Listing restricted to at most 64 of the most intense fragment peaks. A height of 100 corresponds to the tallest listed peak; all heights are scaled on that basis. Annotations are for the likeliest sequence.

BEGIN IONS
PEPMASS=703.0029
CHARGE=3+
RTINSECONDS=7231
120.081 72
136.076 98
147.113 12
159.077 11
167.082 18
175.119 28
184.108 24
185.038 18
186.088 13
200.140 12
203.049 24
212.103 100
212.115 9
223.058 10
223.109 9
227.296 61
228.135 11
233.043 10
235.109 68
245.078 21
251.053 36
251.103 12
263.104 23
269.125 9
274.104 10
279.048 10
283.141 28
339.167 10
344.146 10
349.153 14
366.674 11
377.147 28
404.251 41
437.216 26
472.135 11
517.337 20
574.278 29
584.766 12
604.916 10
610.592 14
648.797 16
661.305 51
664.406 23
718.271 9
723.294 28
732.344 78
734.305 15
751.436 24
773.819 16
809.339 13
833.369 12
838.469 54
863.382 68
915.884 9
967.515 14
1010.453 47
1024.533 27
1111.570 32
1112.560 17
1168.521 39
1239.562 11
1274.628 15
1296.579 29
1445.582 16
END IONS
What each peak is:
mz,ion
147.113,y1 +K
404.251,y4 +GSL
517.337,y5 +I
664.406,y6 +F
751.436,y7 +S
838.469,y8 +S
967.515,y9 +E
1024.533,y10 +G
1111.570,y11 +S
1274.628,y12 +Y
263.104,b2 +DF
377.147,b3 +N
734.305,b6 +IDE
833.369,b7 +V
235.109,a2
349.153,a3
274.104,int(SGE)
344.146,int(DEV)
120.081,immonium F
136.076,immonium Y
Possible identities:
#1 DFNIDEVYSGESSFIGSLK (confidence 0.99)
Modified residues: none; Chemical formula: C94H139N21O34; Precursor error: +3.6 ppm; Backbone bonds with an ion: 13 of 18; Order not shown by the fragments: D1-F2, I4-E6, G16-L18

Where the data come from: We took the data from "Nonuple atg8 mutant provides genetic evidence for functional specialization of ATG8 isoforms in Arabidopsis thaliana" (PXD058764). The sample derives from Arabidopsis thaliana. Sample conditions: strain: Col-0; material: seedlings, 7-day-old; extract: streptavidin pull-down of biotinylated proteins, on-bead trypsin digest. The peptides result from digestion with trypsin. Instrument used: Orbitrap Exploris 480. Fragmentation used: HCD.